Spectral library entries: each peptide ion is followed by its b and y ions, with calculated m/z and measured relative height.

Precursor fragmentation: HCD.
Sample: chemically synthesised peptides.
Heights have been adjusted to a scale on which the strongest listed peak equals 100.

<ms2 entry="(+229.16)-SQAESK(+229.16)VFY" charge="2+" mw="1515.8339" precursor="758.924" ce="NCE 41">
<mz_values>317.202 329.150 445.261 516.298 545.319 594.853 645.341 668.387 732.373 785.476 872.508 1001.551 1072.588</mz_values>
<intensity_values>58 7 70 50 62 20 100 11 60 16 27 14 10</intensity_values>
<annotation>"b1" "y2" "b2" "b3" "b6++" "b7++" "b4" "b8++" "b5" "y4" "y5" "y6" "y7"</annotation>
</ms2>

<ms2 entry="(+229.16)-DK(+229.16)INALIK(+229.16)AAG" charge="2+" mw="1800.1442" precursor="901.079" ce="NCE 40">
<mz_values>345.197 500.813 557.355 575.371 613.897 688.456 702.455 728.984 792.526 801.540 815.539 828.045 863.563 872.577 929.582 986.620 1000.619 1099.704 1113.703 1226.787 1456.962</mz_values>
<intensity_values>56 55 49 96 13 36 86 58 100 24 46 43 14 20 92 30 97 8 97 60 7</intensity_values>
<annotation>"b1" "b5++" "b6++" "y4" "b7++" "y5" "b2" "y10++" "b8++" "y6" "b3" "b9++" "b10++" "y7" "b4" "y8" "b5" "y9" "b6" "b7" "y10"</annotation>
</ms2>

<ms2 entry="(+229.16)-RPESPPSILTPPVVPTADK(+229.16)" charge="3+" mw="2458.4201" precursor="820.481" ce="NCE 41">
<mz_values>306.687 350.203 376.276 380.724 386.271 398.729 430.258 447.256 483.324 490.772 547.314 562.340 576.845 603.856 612.367 654.380 663.387 699.399 702.906 760.440 859.509 958.577 980.536 1055.630 1093.620 1152.683 1206.704 1307.752</mz_values>
<intensity_values>3 3 70 9 17 4 1 9 1 38 28 23 7 14 12 8 20 7 1 100 12 3 15 7 9 5 4 3</intensity_values>
<annotation>"b3++" "b4++" "y1" "y5++" "b1" "b5++" "y6++" "b6++" "b2" "b7++" "b8++" "y3" "y9++" "b9++" "b3" "b10++" "y4" "b4" "b11++" "y5" "y6" "y7" "b7" "y8" "b8" "y9" "b9" "b10"</annotation>
</ms2>

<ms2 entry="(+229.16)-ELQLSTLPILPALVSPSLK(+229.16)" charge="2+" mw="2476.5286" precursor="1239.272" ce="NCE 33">
<mz_values>359.213 376.276 472.297 489.360 570.863 576.392 600.355 673.445 713.440 760.477 800.472 859.545 901.519 972.629 1014.603 1043.666 1111.656 1140.719 1224.740 1253.803 1337.824 1366.887 1463.940 1505.914 1577.024 1618.998 1678.072 1718.067 1765.104 1805.099 1878.188</mz_values>
<intensity_values>18 31 19 10 1 2 49 81 37 66 34 19 62 12 100 3 5 88 28 19 34 3 76 3 8 3 5 4 7 3 3</intensity_values>
<annotation>"b1" "y1" "b2" "y2" "y9++" "y3" "b3" "y4" "b4" "y5" "b5" "y6" "b6" "y7" "b7" "y8" "b8" "y9" "b9" "y10" "b10" "y11" "y12" "b12" "y13" "b13" "y14" "b14" "y15" "b15" "y16"</annotation>
</ms2>

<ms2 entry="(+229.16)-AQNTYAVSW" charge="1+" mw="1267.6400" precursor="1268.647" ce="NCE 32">
<mz_values>292.129 301.207 429.266 543.309 644.357 807.420 878.457 977.525 1064.557</mz_values>
<intensity_values>2 13 17 21 38 61 100 55 20</intensity_values>
<annotation>"y2" "b1" "b2" "b3" "b4" "b5" "b6" "b7" "b8"</annotation>
</ms2>

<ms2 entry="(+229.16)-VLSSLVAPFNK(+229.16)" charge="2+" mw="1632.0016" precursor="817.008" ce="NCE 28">
<mz_values>329.239 376.276 442.323 490.319 529.355 616.387 637.387 729.471 734.440 805.477 828.539 899.576 904.545 1017.629 1104.661 1143.698 1191.693 1304.778</mz_values>
<intensity_values>37 11 24 8 17 16 3 37 100 64 60 70 30 9 12 2 16 17</intensity_values>
<annotation>"b1" "y1" "b2" "y2" "b3" "b4" "y3" "b5" "y4" "y5" "b6" "b7" "y6" "y7" "y8" "b9" "y9" "y10"</annotation>
</ms2>

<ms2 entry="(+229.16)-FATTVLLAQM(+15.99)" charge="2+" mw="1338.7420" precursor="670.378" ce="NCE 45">
<mz_values>166.053 294.112 365.149 377.239 448.276 549.323 650.371 749.440 862.524 975.608</mz_values>
<intensity_values>45 6 2 30 31 38 100 66 25 2</intensity_values>
<annotation>"y1" "y2" "y3" "b1" "b2" "b3" "b4" "b5" "b6" "b7"</annotation>
</ms2>